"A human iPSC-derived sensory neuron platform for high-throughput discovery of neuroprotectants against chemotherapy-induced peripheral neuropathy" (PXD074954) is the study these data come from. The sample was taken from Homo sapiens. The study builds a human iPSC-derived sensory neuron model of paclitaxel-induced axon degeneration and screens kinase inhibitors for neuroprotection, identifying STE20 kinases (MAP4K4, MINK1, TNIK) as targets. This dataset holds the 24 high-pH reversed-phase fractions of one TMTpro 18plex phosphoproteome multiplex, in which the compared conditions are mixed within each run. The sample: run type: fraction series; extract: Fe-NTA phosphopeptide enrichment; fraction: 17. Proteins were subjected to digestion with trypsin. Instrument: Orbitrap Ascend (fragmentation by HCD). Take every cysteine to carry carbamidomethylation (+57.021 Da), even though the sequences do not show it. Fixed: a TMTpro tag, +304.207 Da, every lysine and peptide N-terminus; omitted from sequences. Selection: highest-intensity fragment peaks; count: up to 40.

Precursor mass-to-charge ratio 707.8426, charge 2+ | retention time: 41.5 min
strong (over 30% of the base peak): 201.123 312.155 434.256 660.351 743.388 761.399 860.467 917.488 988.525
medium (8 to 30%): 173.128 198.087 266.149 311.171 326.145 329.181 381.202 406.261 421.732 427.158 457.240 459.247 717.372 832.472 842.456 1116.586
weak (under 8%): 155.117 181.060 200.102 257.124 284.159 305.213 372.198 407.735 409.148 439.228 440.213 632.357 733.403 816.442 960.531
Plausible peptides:
1) EPETVGAQS[Phospho]I 99%
Chemical formula: C51[13C]7H97N12[15N]2O24P; Theoretical neutral mass: 1413.6713 Da; Intensity explained: 71%; Backbone bonds with an ion: 7 of 9
Matched peaks:
434.256: b1
761.399: b4
860.467: b5
917.488: b6
660.351: b3
988.525: b7
743.388: b4-H2O
201.123: y2-H3PO4
457.240: y5-H3PO4
842.456: b5-H2O
329.181: y3-H3PO4
832.472: a5
1116.586: b8
427.158: y3
406.261: a1
960.531: a7
409.148: y3-H2O
733.403: a4
200.102: internal AQ
305.213: whole tag
632.357: a3
257.124: internal GAQ